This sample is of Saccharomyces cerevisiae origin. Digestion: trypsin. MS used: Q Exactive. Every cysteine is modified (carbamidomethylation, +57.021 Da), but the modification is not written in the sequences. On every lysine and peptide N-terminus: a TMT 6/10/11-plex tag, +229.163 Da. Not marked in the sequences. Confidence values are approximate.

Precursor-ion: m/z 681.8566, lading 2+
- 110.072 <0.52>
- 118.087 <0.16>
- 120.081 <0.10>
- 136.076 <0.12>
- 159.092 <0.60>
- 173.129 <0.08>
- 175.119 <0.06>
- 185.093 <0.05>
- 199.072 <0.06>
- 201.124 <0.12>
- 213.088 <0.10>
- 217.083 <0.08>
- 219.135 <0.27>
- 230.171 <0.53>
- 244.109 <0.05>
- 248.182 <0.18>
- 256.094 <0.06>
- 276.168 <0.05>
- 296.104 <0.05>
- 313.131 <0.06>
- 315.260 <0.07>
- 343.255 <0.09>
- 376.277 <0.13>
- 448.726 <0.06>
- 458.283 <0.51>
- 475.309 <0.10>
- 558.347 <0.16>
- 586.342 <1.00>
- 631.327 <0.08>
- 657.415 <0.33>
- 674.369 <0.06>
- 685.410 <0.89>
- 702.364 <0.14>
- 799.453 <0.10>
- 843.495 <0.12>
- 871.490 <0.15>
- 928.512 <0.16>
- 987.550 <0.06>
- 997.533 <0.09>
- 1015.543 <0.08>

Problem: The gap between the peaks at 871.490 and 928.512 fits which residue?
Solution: Between the peaks lies a gap of 57.022, matching glycine (G), for which the residue mass is 57.021.

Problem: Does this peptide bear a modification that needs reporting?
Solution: No, nothing to report.

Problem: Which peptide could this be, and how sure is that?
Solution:
#1 LDQVWGSETV, very high

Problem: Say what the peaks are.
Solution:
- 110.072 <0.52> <?>
- 118.087 <0.16> <y1>
- 120.081 <0.10> <?>
- 136.076 <0.12> <?>
- 159.092 <0.60> <Imm-W>
- 173.129 <0.08> <?>
- 175.119 <0.06> <?>
- 185.093 <0.05> <?>
- 199.072 <0.06> <internal SE-H2O>
- 201.124 <0.12> <y2-H2O>
- 213.088 <0.10> <?>
- 217.083 <0.08> <internal SE>
- 219.135 <0.27> <y2>
- 230.171 <0.53> <cleaved tag>
- 244.109 <0.05> <internal WG>
- 248.182 <0.18> <?>
- 256.094 <0.06> <?>
- 276.168 <0.05> <?>
- 296.104 <0.05> <?>
- 313.131 <0.06> <?>
- 315.260 <0.07> <a1>
- 343.255 <0.09> <b1>
- 376.277 <0.13> <?>
- 448.726 <0.06> <?>
- 458.283 <0.51> <b2>
- 475.309 <0.10> <?>
- 558.347 <0.16> <a3>
- 586.342 <1.00> <b3>
- 631.327 <0.08> <?>
- 657.415 <0.33> <a4>
- 674.369 <0.06> <?>
- 685.410 <0.89> <b4>
- 702.364 <0.14> <?>
- 799.453 <0.10> <?>
- 843.495 <0.12> <a5>
- 871.490 <0.15> <b5>
- 928.512 <0.16> <b6>
- 987.550 <0.06> <a7>
- 997.533 <0.09> <b7-H2O>
- 1015.543 <0.08> <b7>